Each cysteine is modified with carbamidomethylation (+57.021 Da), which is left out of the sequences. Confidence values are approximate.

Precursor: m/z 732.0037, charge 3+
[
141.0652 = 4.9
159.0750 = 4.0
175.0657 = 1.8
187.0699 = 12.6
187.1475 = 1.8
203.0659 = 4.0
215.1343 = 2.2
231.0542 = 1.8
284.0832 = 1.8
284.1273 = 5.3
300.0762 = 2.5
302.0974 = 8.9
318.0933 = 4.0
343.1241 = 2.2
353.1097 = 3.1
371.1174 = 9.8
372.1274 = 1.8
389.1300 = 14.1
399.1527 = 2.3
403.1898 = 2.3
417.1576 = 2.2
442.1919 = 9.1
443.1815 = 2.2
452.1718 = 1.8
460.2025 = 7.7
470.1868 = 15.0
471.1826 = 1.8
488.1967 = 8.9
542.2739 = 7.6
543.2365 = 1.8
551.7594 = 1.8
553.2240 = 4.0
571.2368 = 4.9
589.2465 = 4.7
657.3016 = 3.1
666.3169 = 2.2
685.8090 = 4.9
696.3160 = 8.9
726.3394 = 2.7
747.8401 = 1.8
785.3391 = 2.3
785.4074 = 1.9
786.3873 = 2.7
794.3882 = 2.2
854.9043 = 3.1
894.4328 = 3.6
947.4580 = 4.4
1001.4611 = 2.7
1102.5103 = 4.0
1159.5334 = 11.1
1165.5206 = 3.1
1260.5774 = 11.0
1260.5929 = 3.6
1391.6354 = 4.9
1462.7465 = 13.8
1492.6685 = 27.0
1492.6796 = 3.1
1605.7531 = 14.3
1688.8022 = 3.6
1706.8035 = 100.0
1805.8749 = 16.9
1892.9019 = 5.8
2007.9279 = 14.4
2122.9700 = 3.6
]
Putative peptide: ADDSVTLTMTGTTDKDGFYR (confidence 0.99)
Mods: none | Monoisotopic mass: 2192.9896 Da | Cleavages seen: 14 of 19 | Taxon: Actinidia chinensis | Order taken from the database: T13-K15, G17-R20
Assigned peaks: 159.0750 -> a2, 187.0699 -> b2, 203.0659 -> internal DS, 284.0832 -> b3-H2O, 302.0974 -> b3, 318.0933 -> internal DDS, 371.1174 -> b4-H2O, 389.1300 -> b4, 417.1576 -> internal DDSV, 460.2025 -> a5, 470.1868 -> b5-H2O, 488.1967 -> b5, 542.2739 -> y4, 551.7594 -> y9++, 571.2368 -> b6-H2O, 589.2465 -> b6, 657.3016 -> y5, 696.3160 -> y12++, 794.3882 -> y14-H2O++, 894.4328 -> y16-H2O++, 1001.4611 -> y8, 1102.5103 -> y9, 1159.5334 -> y10, 1260.5929 -> y11, 1391.6354 -> y12, 1492.6685 -> y13, 1605.7531 -> y14, 1688.8022 -> y15-H2O, 1706.8035 -> y15, 1805.8749 -> y16, 1892.9019 -> y17, 2007.9279 -> y18, 2122.9700 -> y19

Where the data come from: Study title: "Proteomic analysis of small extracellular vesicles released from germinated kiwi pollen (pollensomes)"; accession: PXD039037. Sample origin: Actinidia chinensis. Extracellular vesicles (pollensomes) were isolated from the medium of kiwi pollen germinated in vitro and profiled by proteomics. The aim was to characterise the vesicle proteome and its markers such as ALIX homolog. The digestion used trypsin. Data were collected on TripleTOF 6600.